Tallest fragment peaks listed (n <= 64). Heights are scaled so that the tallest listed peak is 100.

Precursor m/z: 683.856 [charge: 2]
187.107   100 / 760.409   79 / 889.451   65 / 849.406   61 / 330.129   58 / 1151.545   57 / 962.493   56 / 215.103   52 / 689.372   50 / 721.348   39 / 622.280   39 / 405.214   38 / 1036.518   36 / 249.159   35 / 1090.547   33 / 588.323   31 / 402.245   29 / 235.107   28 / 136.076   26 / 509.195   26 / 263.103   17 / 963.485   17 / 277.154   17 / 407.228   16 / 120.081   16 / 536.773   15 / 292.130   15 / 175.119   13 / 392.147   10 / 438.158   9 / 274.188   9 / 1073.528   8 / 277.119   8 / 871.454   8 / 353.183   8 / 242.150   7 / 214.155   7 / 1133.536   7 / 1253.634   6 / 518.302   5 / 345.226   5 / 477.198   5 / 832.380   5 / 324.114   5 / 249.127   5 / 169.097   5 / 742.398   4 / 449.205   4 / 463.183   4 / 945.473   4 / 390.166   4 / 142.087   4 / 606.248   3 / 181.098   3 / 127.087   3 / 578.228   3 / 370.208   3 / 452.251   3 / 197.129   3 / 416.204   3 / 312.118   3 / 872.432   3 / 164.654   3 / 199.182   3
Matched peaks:
- imm Y, 136.08
- y1, 175.12
- a2, 249.16
- b2, 277.15
- y2, 324.11
- int(QLQ), 370.21
- b3, 405.21
- y3, 438.16
- y4, 509.20
- b4, 518.30
- y5, 622.28
- y6, 721.35
- y7-NH3, 832.38
- y7, 849.41
- y8-NH3, 945.47
- y8, 962.49
- y9-NH3, 1073.53
- y9, 1090.55
Assignment: IYQLQVLANC(mmts)R (very high)
Theoretical neutral mass: 1365.6897 Da; Share of listed intensity explained: 34%; Source protein: Serine hydroxymethyltransferase (Shmt1, Q6TXG7); Species: Rattus norvegicus; Neutral mass: 1365.697 Da; Order taken from the database: I1-Y2
Likely also present: DVDFEATWGAVR [z=2] - b2 215.10, y2 274.19, b3 330.13, y3 345.23, y4 402.25, b4 477.20, y5 588.32, y6 689.37, y7 760.41, y8 889.45, y9 1036.52, y10 1151.55

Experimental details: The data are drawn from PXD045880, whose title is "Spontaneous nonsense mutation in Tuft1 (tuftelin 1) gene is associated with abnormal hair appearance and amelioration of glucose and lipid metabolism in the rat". Organism(s): Rattus norvegicus. Cleaved with trypsin. Acquisition details: instrument Orbitrap Exploris 480, fragmentation HCD.